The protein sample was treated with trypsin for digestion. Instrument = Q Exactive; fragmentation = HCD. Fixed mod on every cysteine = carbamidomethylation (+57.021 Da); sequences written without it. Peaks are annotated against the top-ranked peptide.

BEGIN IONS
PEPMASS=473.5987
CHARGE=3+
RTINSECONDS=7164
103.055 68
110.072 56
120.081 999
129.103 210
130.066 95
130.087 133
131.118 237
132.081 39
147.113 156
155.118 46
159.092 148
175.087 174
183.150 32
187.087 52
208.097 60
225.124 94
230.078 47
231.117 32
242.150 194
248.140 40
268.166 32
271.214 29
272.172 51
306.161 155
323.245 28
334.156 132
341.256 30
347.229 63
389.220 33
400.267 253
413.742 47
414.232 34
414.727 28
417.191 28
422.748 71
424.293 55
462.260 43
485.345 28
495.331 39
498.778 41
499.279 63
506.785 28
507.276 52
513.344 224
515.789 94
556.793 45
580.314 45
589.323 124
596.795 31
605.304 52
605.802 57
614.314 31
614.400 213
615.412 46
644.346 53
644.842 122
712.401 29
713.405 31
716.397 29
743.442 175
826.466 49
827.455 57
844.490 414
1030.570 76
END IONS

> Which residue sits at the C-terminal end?
Lysine (K)

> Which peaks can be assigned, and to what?
147.113 is y1 +K, 400.267 is y3 +PR, 614.400 is y5 +TL, 743.442 is y6 +E, 844.490 is y7 +T, 422.748 is y7++, 1030.570 is y8 +W, 515.789 is y8++, 589.323 is y9++ +F, 242.150 is b2 +LQ, 389.220 is b3 +F, 129.103 is y1-H2O, 130.087 is y1-NH3, 413.742 is y7-H2O++, 414.232 is y7-NH3++, 506.785 is y8-H2O++, 507.276 is y8-NH3++, 580.314 is y9-H2O++, 644.346 is y10-H2O++, 644.842 is y10-NH3++, 225.124 is b2-NH3, 306.161 is int(FW-CO), 334.156 is int(FW), 120.081 is imm F, 159.092 is imm W

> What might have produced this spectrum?
- LQFWTETLPRK	0.99
Looks chimeric with: KVITAFNDGLNHLDSLK [z=4] - 341.256 is b3, 347.229 is y3, 462.260 is y4, 712.401 is y6